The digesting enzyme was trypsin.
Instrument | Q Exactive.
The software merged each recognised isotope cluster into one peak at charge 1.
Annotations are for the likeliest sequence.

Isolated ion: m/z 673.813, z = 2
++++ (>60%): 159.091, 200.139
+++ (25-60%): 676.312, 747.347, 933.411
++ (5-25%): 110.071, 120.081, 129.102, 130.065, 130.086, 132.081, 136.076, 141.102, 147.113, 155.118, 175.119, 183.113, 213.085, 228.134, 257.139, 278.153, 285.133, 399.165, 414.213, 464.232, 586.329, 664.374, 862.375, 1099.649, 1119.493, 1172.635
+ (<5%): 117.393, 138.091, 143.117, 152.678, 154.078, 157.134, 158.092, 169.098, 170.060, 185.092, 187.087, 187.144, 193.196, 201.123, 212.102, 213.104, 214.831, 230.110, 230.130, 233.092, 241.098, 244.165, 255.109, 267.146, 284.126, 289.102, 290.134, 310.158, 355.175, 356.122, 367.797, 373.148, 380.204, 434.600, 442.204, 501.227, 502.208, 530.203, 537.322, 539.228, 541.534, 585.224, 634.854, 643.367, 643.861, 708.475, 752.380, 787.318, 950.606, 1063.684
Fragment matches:
m/z 147.11: y1 +K
m/z 278.15: y2 +M
m/z 464.23: y3 +W
m/z 676.31: y5 +PD
m/z 747.35: y6 +A
m/z 862.38: y7 +D
m/z 933.41: y8 +A
m/z 1119.49: y9 +W
m/z 228.13: b2 +NL
m/z 414.21: b3 +W
m/z 129.10: y1-H2O
m/z 130.09: y1-NH3
m/z 200.14: a2
m/z 141.10: internal-AP-CO
m/z 169.10: internal-AP
m/z 185.09: internal-PD-CO
m/z 213.09: internal-PD
m/z 284.13: internal-DAP
m/z 373.15: internal-WAD
m/z 399.17: internal-PDW
m/z 530.20: internal-PDWM
m/z 159.09: immonium W
Suggested sequence: NLWADAPDWMK
Confidence: 99%
Mods: none
Elemental formula: C62H87N15O17S
Theoretical neutral mass: 1345.6125 Da
Matched intensity: 62%
Cleavages seen: 8 of 10
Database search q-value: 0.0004
Precursor neutral mass: 1345.611 Da